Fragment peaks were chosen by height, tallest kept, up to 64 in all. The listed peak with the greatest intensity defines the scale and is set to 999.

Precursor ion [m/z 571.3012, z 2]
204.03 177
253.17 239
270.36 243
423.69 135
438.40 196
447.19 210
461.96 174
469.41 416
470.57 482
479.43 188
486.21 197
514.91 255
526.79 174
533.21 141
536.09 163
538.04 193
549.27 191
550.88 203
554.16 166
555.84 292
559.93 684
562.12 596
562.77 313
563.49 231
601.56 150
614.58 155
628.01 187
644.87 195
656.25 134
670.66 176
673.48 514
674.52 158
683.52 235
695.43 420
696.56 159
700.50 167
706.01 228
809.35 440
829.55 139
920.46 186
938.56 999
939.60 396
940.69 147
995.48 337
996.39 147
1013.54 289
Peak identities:
b8 938.56
precursor-H2O^2+ 562.12
y6 673.48
b7 809.35
b6 695.43
b4 469.41
b8 13C 939.60
b9 995.48
y9^2+ 514.91
y4 447.19
b5-NH3 549.27
y8^2+ 479.43
b8-H2O 920.46
y2 204.03
b6 13C 696.56
y6 13C 674.52
b9 13C 996.39
y7 829.55
y6-NH3 656.25
Sequence: LAQRPENEGK, probability 0.99
Modified residues: none
Chemical formula: C47H80N16O17
Precursor mass error: -0.8 ppm
Matched intensity: 50%
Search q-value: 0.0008
Neutral mass: 1140.588 Da

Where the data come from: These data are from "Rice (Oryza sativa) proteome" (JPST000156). In terms of species, the sample is from Oryza sativa. Experimental condition: material: undifferentiated cultured cells; extract: tryptic digest. Cleavage enzyme: trypsin. Mass spectrometer used: LTQ Orbitrap. Fragments were measured at unit resolution, so match them within 0.5 m/z.